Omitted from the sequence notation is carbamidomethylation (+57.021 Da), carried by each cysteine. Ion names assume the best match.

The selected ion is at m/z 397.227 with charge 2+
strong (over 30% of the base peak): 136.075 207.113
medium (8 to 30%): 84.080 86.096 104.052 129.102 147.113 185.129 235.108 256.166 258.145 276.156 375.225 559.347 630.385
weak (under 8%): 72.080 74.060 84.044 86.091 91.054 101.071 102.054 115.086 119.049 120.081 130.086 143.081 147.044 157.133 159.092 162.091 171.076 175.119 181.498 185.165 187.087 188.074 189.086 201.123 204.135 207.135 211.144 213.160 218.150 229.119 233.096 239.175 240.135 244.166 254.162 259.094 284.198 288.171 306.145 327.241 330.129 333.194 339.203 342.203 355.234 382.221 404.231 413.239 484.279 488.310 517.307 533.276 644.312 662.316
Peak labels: 147.113 -> y1 +K | 276.156 -> y2 +E | 375.225 -> y3 +V | 488.310 -> y4 +L | 559.347 -> y5 +A | 630.385 -> y6 +A | 235.108 -> b2 +YA | 306.145 -> b3 +A | 129.102 -> y1-18 | 130.086 -> y1-17 | 258.145 -> y2-18 | 207.113 -> a2 | 115.086 -> int. AA-28 | 143.081 -> int. AA | 157.133 -> int. AL-28 | 185.129 -> int. AL | 185.165 -> int. LV-28 | 201.123 -> int. VE-28 | 213.160 -> int. LV | 229.119 -> int. VE | 256.166 -> int. AAL | 284.198 -> int. ALV | 342.203 -> int. LVE | 355.234 -> int. AALV | 413.239 -> int. ALVE | 72.080 -> immonium V | 84.044 -> immonium E-18 | 84.080 -> immonium K-17 | 86.096 -> immonium L/I | 102.054 -> immonium E | 136.075 -> immonium Y
Best hit: YAALVEK, probability 99%
PTMs: none; Calculated monoisotopic mass: 792.4382 Da; Bond coverage: 6 of 6; Observed mass: 792.439 Da

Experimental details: Organism of origin: Toxoplasma gondii ME49. Sample details: strain: ME49; extract: in-gel tryptic digest. Protease used: trypsin. Spectrometer: Orbitrap Eclipse.